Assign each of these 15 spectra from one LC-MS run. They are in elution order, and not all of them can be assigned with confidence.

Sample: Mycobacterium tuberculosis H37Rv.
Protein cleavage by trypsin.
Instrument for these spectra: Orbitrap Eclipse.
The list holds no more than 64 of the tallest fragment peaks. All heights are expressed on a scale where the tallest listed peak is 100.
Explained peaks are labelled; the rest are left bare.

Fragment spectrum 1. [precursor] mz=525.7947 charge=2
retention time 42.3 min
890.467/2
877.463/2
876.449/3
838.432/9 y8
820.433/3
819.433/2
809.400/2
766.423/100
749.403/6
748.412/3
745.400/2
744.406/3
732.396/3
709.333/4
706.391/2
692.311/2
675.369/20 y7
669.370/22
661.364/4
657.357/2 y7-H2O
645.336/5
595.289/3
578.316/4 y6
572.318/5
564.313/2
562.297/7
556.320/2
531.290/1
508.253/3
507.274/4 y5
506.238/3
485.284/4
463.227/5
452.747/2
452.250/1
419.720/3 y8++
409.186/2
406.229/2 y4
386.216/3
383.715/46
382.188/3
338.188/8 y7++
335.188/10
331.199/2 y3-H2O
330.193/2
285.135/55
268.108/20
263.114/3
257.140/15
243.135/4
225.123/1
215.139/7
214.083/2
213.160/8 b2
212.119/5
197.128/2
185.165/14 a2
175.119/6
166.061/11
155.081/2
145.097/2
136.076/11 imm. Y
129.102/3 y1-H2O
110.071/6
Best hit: VLYPATGTTK
Confidence: 0.99
Modified residues: none; Precursor error: -0.8 ppm; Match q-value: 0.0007; Source protein: Multifunctional non-homologous end joining DNA repair protein LigD (ligD, P9WNV3); Taxon: Mycobacterium tuberculosis; Stretches of unproven order: V1-L2, G7-K10
Looks chimeric with: ELVNSVSM(+15.99)R/2 at m/z 525.77, with 175.119 (y1) | 243.135 (b2) | 409.186 (y3) | 508.253 (y4) | 595.289 (y5) | 709.333 (y6)

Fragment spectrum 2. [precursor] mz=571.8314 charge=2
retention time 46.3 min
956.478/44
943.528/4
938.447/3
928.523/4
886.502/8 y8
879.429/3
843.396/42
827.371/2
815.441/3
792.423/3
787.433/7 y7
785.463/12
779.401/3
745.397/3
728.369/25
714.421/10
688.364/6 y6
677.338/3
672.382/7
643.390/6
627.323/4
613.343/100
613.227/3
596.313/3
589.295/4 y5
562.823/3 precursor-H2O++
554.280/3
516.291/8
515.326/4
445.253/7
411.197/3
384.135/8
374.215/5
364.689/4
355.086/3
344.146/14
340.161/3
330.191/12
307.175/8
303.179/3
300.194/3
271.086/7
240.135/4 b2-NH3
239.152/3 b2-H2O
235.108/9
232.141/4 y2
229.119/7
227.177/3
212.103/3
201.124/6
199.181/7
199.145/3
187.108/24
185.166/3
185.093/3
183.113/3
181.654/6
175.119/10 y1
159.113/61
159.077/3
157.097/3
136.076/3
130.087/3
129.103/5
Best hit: QKVVVEIDGR
Confidence: 0.90
Modified residues: none; Precursor error: +2.4 ppm; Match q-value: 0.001; Source protein: Biotin-dependent acyl-coenzyme A carboxylase alpha3 subunit (accA3, P96890); Taxon: Mycobacterium tuberculosis; Stretches of unproven order: Q1-K2, E6-D8
Looks chimeric with: SVLDDPAAAQR/2 at m/z 571.79, with 187.108 (b2) | 300.194 (b3) | 303.179 (y2) | 374.215 (y3) | 445.253 (y4) | 516.291 (y5) | 613.343 (y6) | 728.369 (y7) | 843.396 (y8) | 956.478 (y9)

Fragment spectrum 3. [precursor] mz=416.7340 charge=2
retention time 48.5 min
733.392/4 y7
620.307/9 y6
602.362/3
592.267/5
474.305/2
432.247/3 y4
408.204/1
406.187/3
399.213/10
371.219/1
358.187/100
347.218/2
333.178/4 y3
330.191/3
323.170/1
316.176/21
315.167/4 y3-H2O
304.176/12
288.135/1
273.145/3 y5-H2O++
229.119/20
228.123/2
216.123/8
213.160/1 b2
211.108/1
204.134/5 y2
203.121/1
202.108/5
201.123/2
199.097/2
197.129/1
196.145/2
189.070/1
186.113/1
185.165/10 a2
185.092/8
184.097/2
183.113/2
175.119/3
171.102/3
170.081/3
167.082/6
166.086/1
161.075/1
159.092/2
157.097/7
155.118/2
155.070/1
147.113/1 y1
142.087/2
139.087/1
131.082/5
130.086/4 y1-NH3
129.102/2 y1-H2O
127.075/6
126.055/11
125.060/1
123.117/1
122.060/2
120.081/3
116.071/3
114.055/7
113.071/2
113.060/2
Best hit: VLGMVEGK
Confidence: 0.90
Modified residues: none; Precursor error: +1.2 ppm; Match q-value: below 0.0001; Source protein: Iron-dependent extradiol dioxygenase (hsaC, P9WNW7); Taxon: Mycobacterium tuberculosis; Stretches of unproven order: G3-M4

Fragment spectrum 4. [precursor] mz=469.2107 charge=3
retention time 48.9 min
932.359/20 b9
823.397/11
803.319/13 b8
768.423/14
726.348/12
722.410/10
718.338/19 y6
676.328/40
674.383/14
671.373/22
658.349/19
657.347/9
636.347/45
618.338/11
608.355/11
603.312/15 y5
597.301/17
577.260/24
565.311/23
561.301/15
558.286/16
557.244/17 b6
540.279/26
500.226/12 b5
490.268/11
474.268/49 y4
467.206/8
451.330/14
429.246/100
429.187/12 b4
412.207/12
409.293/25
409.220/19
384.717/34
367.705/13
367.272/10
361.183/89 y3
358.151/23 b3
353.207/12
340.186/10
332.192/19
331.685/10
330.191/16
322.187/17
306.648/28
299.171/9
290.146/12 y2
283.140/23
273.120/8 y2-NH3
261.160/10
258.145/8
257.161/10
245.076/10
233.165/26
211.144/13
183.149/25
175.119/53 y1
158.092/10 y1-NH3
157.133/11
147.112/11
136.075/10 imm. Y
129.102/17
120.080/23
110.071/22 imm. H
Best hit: GYHAAGMDEIADR
Confidence: 0.99
Modified residues: none; Precursor error: +0.8 ppm; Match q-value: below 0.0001; Source protein: HTH-type transcriptional activator FasR (fasR, O05858); Taxon: Mycobacterium tuberculosis; Stretches of unproven order: G1-H3
Looks chimeric with: ALHSVGAPLEPGQK/3 at m/z 468.59, with 147.112 (y1) | 322.187 (b3) | 332.192 (y3) | 409.220 (b4) | 429.246 (y4) | 558.286 (y5) | 565.311 (b6) | 636.347 (b7) | 671.373 (y6) | 768.423 (y7)

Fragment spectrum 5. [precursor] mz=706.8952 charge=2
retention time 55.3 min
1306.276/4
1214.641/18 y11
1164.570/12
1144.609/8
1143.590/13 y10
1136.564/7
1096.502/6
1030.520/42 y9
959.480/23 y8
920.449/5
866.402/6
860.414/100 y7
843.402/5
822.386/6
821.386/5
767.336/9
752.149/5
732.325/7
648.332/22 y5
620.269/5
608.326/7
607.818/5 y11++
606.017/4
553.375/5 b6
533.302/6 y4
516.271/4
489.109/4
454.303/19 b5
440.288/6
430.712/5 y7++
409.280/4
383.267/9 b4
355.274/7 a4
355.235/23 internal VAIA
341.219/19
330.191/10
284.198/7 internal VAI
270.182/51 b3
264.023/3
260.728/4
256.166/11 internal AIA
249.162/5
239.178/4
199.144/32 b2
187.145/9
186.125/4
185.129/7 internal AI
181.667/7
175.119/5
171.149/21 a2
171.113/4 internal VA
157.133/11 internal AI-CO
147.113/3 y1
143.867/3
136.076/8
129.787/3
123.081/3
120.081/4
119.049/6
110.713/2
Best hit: VVAIAVPDDRTEK
Confidence: 0.99
Modified residues: none; Precursor error: +6.2 ppm; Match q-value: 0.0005; Source protein: 4-hydroxyphenylalkanoate adenylyltransferase (fadD29, P95141); Taxon: Mycobacterium tuberculosis; Stretches of unproven order: P7-D8, R10-E12

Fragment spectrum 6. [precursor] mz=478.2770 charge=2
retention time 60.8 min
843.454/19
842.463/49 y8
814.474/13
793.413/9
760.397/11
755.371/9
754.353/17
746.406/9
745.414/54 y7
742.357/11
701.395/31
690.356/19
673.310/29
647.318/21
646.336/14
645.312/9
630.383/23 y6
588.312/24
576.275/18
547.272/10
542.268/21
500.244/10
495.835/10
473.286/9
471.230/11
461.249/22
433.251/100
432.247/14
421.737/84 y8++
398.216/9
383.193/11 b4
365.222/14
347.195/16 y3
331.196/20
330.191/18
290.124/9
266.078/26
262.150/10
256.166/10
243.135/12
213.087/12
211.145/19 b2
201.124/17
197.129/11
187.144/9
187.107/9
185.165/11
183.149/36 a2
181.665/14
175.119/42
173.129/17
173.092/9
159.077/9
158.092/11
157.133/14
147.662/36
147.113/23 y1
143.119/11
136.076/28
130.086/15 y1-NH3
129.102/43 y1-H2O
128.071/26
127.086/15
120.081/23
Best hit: IPDGLIAEK
Confidence: 0.99
Modified residues: none; Precursor error: +0.9 ppm; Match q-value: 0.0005; Source protein: Protein Rv3254 (Rv3254, O05897); Taxon: Mycobacterium tuberculosis; Stretches of unproven order: A7-E8
Looks chimeric with: AALLDQVAR/2 at m/z 478.78, with 175.119 (y1) | 256.166 (b3) | 473.286 (y4) | 588.312 (y5) | 701.395 (y6) | 814.474 (y7)

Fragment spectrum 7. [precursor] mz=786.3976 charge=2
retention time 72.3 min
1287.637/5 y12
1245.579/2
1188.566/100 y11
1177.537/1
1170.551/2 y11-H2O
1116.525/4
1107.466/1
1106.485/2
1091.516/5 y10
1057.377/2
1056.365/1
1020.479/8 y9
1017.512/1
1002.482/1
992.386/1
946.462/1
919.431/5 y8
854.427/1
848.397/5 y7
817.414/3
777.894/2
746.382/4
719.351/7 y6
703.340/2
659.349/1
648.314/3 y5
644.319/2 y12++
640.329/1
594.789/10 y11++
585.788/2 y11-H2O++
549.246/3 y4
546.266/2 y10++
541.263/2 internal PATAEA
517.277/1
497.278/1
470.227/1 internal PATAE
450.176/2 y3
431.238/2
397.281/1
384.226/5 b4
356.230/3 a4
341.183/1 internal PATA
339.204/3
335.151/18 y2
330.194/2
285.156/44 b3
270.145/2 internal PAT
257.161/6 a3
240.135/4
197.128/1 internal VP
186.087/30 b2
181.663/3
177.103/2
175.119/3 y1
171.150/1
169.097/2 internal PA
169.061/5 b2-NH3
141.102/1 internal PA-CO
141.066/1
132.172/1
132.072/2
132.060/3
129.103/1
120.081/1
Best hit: ANVVPATAEAVVDC(+57.02)R
Confidence: 0.99
Modified residues: carbamidomethylation on C14; Precursor error: +2.1 ppm; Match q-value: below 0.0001; Source protein: Conserved protein (dapE2, L7N684); Taxon: Mycobacterium tuberculosis; Stretches of unproven order: A1-N2

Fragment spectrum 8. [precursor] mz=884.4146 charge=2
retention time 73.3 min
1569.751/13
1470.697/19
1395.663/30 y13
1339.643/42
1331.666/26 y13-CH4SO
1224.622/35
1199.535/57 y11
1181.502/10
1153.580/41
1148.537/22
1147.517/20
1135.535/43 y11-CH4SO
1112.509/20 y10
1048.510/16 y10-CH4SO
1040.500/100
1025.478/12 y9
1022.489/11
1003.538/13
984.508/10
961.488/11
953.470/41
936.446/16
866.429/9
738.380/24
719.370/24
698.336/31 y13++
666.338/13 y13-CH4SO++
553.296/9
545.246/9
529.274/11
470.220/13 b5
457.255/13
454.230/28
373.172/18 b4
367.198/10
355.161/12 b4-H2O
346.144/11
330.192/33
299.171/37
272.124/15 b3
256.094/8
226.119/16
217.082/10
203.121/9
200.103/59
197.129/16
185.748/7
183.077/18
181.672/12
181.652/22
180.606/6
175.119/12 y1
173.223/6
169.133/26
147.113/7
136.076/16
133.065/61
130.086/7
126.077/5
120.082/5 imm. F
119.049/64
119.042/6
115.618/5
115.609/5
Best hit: VGDTPVSSFDEM(+15.99)AAAVR
Confidence: 0.90
Modified residues: oxidation on M12; Precursor error: +0.1 ppm; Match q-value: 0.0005; Source protein: Zinc metalloprotease Rip1 (rip1, P9WHS3); Taxon: Mycobacterium tuberculosis; Stretches of unproven order: V1-D3, F9-V16
Looks chimeric with: AQVMDALSSQANVSGYK/2 at m/z 884.93, with 147.113 (y1) | 200.103 (b2) | 299.171 (b3) | 367.198 (y3) | 454.230 (y4) | 553.296 (y5) | 738.380 (y7) | 953.470 (y9) | 1040.500 (y10) | 1153.580 (y11) | 1224.622 (y12) | 1339.643 (y13) | 1470.697 (y14) | 1569.751 (y15)

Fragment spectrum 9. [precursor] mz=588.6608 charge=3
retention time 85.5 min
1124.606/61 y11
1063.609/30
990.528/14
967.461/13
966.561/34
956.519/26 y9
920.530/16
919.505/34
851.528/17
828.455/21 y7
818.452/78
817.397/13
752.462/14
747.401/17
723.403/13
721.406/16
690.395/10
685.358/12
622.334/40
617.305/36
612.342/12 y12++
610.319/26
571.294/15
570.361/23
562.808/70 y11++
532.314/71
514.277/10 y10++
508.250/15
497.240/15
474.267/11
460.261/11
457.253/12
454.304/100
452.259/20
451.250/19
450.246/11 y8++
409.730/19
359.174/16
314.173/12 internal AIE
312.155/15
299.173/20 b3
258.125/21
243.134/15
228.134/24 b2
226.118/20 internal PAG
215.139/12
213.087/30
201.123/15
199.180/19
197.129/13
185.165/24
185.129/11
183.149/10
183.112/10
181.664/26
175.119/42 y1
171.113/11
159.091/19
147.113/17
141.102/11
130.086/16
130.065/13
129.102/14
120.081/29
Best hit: INAIEVPAGAGPELEKR
Confidence: 0.99
Modified residues: none; Precursor error: +1.6 ppm; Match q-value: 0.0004; Source protein: Heme oxygenase (mycobilin-producing) (mhuD, P9WKH3); Taxon: Mycobacterium tuberculosis; Stretches of unproven order: I1-N2, I4-E5, G11-K16
Looks chimeric with: IPDVNALPPIK/2 at m/z 588.85, with 147.113 (y1) | 454.304 (y4) | 610.319 (b6) | 723.403 (b7) | 752.462 (y7) | 966.561 (y9) | 1063.609 (y10)

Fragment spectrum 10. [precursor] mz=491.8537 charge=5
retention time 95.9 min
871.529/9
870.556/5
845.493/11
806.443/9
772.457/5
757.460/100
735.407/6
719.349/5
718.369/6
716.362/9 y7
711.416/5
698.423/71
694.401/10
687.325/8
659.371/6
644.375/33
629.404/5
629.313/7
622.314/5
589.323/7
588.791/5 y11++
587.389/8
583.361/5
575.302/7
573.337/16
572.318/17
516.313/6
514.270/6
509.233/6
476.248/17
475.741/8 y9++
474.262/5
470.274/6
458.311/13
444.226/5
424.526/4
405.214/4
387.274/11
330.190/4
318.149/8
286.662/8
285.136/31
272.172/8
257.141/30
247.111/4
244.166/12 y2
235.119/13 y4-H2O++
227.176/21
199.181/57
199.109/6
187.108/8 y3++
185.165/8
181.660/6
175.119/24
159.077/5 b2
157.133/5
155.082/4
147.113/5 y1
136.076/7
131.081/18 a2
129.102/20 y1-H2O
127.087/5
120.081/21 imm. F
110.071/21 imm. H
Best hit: SAPTKPHSPTFKPEPHSAANEPK
Confidence: 0.90
Modified residues: none; Precursor error: +1.2 ppm; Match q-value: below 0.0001; Source protein: Acetolactate synthase large subunit IlvB1 (ilvB1, P9WG41); Taxon: Mycobacterium tuberculosis; Stretches of unproven order: S1-A2, P3-K12, P13-E14, P15-H16, S17-N20
Looks chimeric with: LILADAIVR/2 at m/z 492.32, with 175.119 (y1) | 227.176 (b2) | 387.274 (y3) | 458.311 (y4) | 573.337 (y5) | 644.375 (y6) | 757.460 (y7)

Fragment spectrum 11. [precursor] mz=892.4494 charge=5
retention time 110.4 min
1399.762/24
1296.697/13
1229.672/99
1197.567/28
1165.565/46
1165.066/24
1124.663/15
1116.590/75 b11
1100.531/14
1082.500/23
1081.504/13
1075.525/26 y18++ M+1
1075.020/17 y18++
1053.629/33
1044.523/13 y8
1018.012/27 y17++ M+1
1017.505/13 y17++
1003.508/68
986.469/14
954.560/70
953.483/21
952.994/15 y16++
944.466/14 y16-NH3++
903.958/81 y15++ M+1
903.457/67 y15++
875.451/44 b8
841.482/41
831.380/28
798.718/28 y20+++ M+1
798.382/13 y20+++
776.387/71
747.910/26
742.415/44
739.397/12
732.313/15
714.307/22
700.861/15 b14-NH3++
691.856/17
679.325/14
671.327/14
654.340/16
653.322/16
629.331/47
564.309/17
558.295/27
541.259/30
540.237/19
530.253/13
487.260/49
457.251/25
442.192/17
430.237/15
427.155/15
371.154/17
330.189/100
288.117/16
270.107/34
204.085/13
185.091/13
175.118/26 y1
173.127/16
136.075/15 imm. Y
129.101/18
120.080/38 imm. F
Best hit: QTAVKPSYGLAEATLFVSTTPM(+15.99)DEVPTVIHVDRDELNNQR
Confidence: 0.60
Lower-ranked matches: something else (0.40)

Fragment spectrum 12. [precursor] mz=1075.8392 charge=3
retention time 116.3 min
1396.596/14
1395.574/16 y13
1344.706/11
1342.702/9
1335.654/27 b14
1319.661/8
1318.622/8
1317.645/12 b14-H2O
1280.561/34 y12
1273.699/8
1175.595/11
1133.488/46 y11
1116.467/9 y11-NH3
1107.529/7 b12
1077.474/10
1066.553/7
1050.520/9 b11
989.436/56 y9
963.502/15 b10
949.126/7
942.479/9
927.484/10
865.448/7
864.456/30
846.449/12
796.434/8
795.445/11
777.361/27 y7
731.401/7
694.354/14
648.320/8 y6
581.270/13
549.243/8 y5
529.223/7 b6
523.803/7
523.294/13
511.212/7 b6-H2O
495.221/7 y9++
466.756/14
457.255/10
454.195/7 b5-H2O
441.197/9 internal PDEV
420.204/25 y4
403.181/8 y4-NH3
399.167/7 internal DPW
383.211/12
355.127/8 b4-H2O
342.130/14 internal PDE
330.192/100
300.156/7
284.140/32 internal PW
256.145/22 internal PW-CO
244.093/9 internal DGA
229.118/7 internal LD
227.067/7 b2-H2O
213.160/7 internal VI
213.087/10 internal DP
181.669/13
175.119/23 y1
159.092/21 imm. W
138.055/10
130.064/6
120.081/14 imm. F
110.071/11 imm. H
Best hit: EDGAVGILHASGLDPWVIDFGSPDEVEGGMR
Confidence: 0.90
Modified residues: none; Precursor error: -3.9 ppm; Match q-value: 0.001; Source protein: Possible bifunctional enzyme long-chain acyl-CoA synthase and lipase (Rv1683, O33185); Taxon: Mycobacterium tuberculosis; Stretches of unproven order: E1-G6, I7-A10, L13-D14, P15-I18, G21-S22, P23-D24, G28-M30

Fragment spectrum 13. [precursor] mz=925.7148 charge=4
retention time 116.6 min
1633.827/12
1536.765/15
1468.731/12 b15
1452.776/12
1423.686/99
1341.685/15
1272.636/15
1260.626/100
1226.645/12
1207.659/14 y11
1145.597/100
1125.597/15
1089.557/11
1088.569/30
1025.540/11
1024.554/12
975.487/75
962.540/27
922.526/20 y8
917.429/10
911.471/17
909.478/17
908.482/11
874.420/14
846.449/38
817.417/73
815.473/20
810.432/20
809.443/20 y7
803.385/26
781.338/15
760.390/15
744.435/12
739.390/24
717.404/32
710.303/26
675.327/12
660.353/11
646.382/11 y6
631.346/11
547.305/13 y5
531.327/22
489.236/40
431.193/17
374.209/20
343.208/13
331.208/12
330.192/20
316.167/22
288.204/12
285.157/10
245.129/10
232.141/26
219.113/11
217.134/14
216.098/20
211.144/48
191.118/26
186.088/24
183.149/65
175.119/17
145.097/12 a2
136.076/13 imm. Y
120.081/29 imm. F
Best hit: TASASTTDLLAEHGLPPIDGDDAPFGEVIYVSAELK
Confidence: 0.60
Lower-ranked matches: something else (0.40)
Looks chimeric with: AFPLYDGLEEWSLVGR/2 at m/z 926.47, with 175.119 (y1) | 219.113 (b2) | 232.141 (y2) | 316.167 (b3) | 331.208 (y3) | 531.327 (y5) | 717.404 (y6) | 846.449 (y7) | 975.487 (y8) | 1088.569 (y9) | 1145.597 (y10) | 1260.626 (y11) | 1423.686 (y12) | 1536.765 (y13) | 1633.827 (y14)

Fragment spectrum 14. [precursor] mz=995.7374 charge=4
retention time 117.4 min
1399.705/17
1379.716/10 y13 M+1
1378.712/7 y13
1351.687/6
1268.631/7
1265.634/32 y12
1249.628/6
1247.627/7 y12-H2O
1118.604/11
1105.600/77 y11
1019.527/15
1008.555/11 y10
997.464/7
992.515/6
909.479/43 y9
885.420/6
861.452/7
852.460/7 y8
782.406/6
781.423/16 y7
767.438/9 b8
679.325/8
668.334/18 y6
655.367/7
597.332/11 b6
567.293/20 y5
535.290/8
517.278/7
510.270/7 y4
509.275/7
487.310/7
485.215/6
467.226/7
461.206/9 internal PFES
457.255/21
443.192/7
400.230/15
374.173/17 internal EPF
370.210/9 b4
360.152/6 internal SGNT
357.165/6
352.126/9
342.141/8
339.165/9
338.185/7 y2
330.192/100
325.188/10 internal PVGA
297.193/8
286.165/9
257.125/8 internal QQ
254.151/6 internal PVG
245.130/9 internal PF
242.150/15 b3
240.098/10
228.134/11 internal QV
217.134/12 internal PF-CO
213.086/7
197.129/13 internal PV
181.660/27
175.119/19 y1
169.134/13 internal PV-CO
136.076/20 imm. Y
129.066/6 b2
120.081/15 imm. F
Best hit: GALQQVGIYADEPFESYFSGNTVQIC(+57.02)PVGALTGTAYR
Confidence: 0.90
Modified residues: carbamidomethylation on C26; Precursor error: +2.7 ppm; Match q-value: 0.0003; Source protein: NADH-quinone oxidoreductase subunit G (nuoG, P9WIV9); Taxon: Mycobacterium tuberculosis; Stretches of unproven order: G1-A2, Q5-V6, G7-I8, Y9-Q24, T34-A35

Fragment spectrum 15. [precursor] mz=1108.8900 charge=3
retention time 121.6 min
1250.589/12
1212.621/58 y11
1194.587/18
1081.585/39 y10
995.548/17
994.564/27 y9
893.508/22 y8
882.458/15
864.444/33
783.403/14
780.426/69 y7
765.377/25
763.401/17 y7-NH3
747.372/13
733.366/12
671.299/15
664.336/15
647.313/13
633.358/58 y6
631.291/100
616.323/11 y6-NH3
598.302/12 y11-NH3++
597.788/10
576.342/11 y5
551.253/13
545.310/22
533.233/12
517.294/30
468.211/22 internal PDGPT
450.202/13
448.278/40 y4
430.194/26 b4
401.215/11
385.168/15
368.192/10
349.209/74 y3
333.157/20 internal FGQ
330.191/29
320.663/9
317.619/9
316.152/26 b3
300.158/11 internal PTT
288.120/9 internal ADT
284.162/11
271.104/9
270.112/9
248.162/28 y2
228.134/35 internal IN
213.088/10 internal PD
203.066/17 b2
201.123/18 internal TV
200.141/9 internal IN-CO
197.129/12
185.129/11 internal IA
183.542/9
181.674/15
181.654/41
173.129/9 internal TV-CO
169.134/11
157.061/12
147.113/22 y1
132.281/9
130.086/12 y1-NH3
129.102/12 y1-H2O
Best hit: SDINPDGPTTLTVIADTGSGSIMSTIFGQVTTK
Confidence: 0.90
Modified residues: none; Precursor error: +1.2 ppm; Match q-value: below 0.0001; Source protein: Conserved ala-, pro-rich protein (Rv1157c, O06555); Taxon: Mycobacterium tuberculosis; Stretches of unproven order: S1-D2, P5-I22